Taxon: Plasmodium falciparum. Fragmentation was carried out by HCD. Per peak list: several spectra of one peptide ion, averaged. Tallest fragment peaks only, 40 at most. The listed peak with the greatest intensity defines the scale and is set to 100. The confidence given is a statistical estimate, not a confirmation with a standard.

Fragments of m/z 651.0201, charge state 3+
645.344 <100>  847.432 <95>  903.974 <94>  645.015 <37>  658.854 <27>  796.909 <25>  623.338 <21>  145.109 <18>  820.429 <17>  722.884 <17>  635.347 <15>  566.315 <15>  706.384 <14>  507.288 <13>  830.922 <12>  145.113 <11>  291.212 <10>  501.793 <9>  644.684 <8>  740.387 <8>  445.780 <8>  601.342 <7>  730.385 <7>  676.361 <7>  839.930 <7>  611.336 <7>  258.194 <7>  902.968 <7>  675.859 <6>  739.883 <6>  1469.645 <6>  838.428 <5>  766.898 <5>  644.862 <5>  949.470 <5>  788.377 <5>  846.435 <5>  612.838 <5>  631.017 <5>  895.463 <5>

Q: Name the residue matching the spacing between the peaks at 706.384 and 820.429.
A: The observed gap, 114.045, agrees with the residue mass of asparagine (N), 114.043.

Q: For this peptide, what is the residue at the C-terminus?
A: Lysine (K)

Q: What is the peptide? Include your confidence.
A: (itraq4)-ITNQEK(itraq4)ENAQSEK(itraq4)
Posterior probability: 0.99
Alternatives: n/a

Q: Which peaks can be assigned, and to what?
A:
cleaved tag 145.109
b1+ 258.194
y1+ 291.212
b6++ 501.793
y3+ 507.288
b7++ 566.315
b4+ 601.342
y8++ 611.336
b8++ 623.338
y4+ 635.347
precursor-H2O+++ 645.015
precursor-NH3+++ 645.344
b9++ 658.854
y9++ 675.859
y9++ 13C 676.361
y5+ 706.384
b10++ 722.884
b5+ 730.385
y10++ 739.883
y10++ 13C 740.387
y11++ 796.909
y6+ 820.429
b12++ 830.922
y12-H2O++ 838.428
y12++ 847.432
y7+ 949.470

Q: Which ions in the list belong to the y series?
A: y1, y3, y4, y5, y6, y7, y8, y9, y10, y11 and y12.

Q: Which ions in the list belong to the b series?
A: b1, b4, b5, b6, b7, b8, b9, b10 and b12.

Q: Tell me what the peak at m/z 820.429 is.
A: The peak at m/z 820.429 is the ion y6+, which here means the last 6 residues (NAQSEK), charge 1+.